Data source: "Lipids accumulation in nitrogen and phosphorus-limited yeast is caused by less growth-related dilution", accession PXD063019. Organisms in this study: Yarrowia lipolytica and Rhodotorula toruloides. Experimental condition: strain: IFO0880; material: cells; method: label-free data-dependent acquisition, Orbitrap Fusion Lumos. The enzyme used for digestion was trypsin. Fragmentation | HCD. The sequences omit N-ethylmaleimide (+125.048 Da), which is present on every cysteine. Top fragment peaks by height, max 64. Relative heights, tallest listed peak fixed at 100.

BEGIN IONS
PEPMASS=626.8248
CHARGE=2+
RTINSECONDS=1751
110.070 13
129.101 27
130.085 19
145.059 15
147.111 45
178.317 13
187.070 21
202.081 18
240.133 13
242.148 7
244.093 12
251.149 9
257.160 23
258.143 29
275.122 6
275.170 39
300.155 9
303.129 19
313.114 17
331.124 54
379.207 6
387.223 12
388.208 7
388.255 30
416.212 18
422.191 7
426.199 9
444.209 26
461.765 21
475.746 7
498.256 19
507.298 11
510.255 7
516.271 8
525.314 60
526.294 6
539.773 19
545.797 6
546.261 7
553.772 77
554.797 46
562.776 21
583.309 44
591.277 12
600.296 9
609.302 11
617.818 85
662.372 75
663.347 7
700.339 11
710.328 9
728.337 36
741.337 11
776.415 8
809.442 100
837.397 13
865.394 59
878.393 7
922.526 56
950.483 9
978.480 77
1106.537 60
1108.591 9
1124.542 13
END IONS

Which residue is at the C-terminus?
Lysine, K.

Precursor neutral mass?
The value is 1251.635 Da, the product of (m/z − 1.00728) and 2.

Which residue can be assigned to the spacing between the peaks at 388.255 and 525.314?
Subtraction gives 137.059, which matches the residue mass of histidine (H) (137.059).

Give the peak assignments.
110.070: immonium H; 129.101: y1-H2O; 130.085: y1-NH3; 145.059: b2; 147.111: y1; 187.070: internal GE; 202.081: b3; 242.148: internal LQ; 244.093: internal GGE; 251.149: internal HL; 257.160: y2-H2O; 258.143: y2-NH3; 275.122: internal HH; 275.170: y2; 300.155: internal GEL; 303.129: a4; 313.114: b4-H2O; 331.124: b4; 379.207: internal HLQ; 388.208: internal HHL; 388.255: y3; 416.212: a5; 422.191: internal FHH; 426.199: b5-H2O; 444.209: b5; 461.765: y7²⁺; 516.271: internal HHLQ; 525.314: y4; 526.294: y8²⁺; 545.797: y9-H2O²⁺; 553.772: b10²⁺; 554.797: y9²⁺; 583.309: y10²⁺; 591.277: b6; 617.818: parent-H2O²⁺; 662.372: y5; 700.339: a7; 710.328: b7-H2O; 728.337: b7; 809.442: y6; 837.397: a8; 865.394: b8; 922.526: y7; 950.483: a9; 978.480: b9; 1106.537: b10; 1108.591: y9

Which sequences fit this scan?
SGGELFHHLQK
Confidence in the match: secure, 99%
Competing matches: nothing close

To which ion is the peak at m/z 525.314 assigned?
Peak m/z 525.314 -> y4: the last 4 residues (HLQK), charge 1+.

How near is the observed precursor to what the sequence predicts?
The m/z calculates to 626.8253, so the error is -0.8 ppm.

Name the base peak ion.
m/z 809.442 corresponds to y6, i.e. the last 6 residues (FHHLQK), charge 1+.